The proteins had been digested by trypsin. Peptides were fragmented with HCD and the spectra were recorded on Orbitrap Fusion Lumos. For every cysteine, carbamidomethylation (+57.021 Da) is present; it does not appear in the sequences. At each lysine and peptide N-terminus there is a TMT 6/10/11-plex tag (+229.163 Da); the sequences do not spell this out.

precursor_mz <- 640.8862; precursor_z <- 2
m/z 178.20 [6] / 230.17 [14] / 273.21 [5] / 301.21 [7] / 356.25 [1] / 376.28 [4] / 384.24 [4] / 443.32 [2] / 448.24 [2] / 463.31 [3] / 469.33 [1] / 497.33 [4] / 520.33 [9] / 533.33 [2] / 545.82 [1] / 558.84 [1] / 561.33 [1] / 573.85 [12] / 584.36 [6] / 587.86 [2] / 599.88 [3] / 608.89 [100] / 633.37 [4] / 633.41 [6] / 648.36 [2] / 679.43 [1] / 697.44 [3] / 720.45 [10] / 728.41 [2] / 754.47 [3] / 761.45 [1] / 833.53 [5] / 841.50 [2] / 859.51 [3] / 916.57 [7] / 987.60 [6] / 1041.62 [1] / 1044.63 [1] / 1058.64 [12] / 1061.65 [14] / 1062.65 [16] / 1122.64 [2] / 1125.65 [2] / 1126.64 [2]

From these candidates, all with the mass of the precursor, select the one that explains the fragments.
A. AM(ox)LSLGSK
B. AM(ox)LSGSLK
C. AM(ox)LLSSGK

Final answer: A, AM(ox)LSLGSK. b and y ions with a match: 11 for A, 8 for B and 8 for C.

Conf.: 99%
Ions assigned:
230.17 cleaved tag
273.21 a1
301.21 b1
376.28 y1
384.24 b2-CH4SO
448.24 b2
463.31 y2
497.33 b3-CH4SO
520.33 y3
533.33 a3
561.33 b3
584.36 b4-CH4SO
608.89 parent-CH4SO 2+
633.41 y4
648.36 b4
697.44 b5-CH4SO
720.45 y5
754.47 b6-CH4SO
761.45 b5
833.53 y6
841.50 b7-CH4SO
916.57 y7-CH4SO